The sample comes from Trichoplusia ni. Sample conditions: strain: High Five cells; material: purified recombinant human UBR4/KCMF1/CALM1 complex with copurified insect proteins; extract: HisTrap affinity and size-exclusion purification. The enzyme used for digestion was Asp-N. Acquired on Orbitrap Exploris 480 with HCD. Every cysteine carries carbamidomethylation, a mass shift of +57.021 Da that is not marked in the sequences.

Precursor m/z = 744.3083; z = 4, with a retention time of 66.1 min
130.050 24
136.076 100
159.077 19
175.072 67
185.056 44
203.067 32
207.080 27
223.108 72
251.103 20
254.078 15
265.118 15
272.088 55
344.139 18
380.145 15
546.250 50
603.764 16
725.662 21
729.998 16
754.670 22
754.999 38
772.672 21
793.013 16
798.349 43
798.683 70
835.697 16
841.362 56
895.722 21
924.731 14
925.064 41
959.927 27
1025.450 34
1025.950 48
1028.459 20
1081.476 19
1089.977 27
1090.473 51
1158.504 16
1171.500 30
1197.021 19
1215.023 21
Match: DSSYEMSGPPRGYPEDDERLYGEHMG, probability 90%
PTMs: none
Formula: C125H180N34O47S2
Calculated monoisotopic mass: 2973.2182 Da
Error: -4.7 ppm
Matched intensity: 66%
Cleavages seen: 10 of 25
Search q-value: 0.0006
Measured neutral mass: 2973.204 Da
Peak identities:
m/z 136.076: immonium Y
m/z 175.072: a(2)
m/z 185.056: b(2)-H2O
m/z 203.067: b(2)
m/z 207.080: y(2)
m/z 223.108: internal-SY-CO
m/z 251.103: internal-SY
m/z 272.088: b(3)-H2O
m/z 344.139: y(3)
m/z 380.145: internal-SYE
m/z 546.250: y(9)²⁺
m/z 603.764: y(10)²⁺
m/z 725.662: y(19)³⁺
m/z 754.670: y(20)³⁺
m/z 754.999: y(20)³⁺ isotope
m/z 798.349: y(21)³⁺
m/z 798.683: y(21)³⁺ isotope
m/z 841.362: y(22)³⁺
m/z 895.722: y(23)³⁺
m/z 924.731: y(24)³⁺
m/z 925.064: y(24)³⁺ isotope
m/z 1197.021: y(21)²⁺